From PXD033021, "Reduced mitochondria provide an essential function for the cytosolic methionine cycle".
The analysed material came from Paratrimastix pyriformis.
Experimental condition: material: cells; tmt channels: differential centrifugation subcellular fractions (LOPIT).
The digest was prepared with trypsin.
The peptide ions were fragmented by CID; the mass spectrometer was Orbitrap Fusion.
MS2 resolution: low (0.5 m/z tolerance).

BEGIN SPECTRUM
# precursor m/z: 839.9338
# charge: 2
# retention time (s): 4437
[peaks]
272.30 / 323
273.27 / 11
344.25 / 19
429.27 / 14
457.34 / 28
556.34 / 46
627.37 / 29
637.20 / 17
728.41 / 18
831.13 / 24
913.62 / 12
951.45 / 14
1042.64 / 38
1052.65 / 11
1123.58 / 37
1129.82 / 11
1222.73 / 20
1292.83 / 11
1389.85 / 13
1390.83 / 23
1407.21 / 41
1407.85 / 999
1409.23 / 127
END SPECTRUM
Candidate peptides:
1) [TMT6plex]-NLVATGQESYDPR, secure
Modifications: a TMT 6/10/11-plex tag on the N-terminus
Formula: C69[13C]4H116N19[15N]O25
Theoretical neutral mass: 1677.8525 Da
Matched intensity: 84%
Backbone bonds with an ion: 7 of 12
From protein: 77 kDa echinoderm microtubule-associated protein (PAPYR_3190, A0ABQ8UN04)
Taxon: Paratrimastix pyriformis
Stretches of unproven order: T5-Q7, S9-D11, P12-R13
Matched peaks:
b11: 1407.85
y2: 272.30
b3: 556.34
b8: 1042.64
y10: 1123.58
b4: 627.37
b2: 457.34
prec-H2O²⁺: 831.13
b11-NH3: 1390.83
b1: 344.25
b7: 913.62